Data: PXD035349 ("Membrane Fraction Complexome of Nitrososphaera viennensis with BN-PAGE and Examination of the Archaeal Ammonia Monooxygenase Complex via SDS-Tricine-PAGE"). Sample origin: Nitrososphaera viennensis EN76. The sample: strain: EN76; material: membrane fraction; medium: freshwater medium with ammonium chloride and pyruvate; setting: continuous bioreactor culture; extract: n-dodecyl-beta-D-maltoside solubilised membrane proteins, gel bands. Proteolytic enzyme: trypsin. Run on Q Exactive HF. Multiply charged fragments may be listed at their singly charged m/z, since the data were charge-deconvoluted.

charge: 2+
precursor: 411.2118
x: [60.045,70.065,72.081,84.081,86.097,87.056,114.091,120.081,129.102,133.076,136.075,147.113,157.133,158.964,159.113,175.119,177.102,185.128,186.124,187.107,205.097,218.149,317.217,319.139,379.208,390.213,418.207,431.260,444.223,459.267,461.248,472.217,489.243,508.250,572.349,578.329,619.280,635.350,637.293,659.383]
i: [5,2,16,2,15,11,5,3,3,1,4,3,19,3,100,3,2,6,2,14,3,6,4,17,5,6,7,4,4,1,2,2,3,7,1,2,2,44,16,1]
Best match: ALEEGFR, probable
Monoisotopic mass: 820.4079 Da
Matched intensity: 21%
Cleavages seen: 4 of 6
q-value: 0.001
Source protein: A-type ATP synthase subunit A (atpA, A0A060HN08)
Residues: 578-584
Species: Nitrososphaera viennensis
Neutral mass: 820.409 Da
Residues the ladder does not order: A1-L2, G5-F6
Ions assigned: 86.10 -> imm. L/I | 120.08 -> imm. F | 157.13 -> a2 | 175.12 -> y1 | 185.13 -> b2 | 379.21 -> y3 | 508.25 -> y4 | 619.28 -> y5-H2O | 637.29 -> y5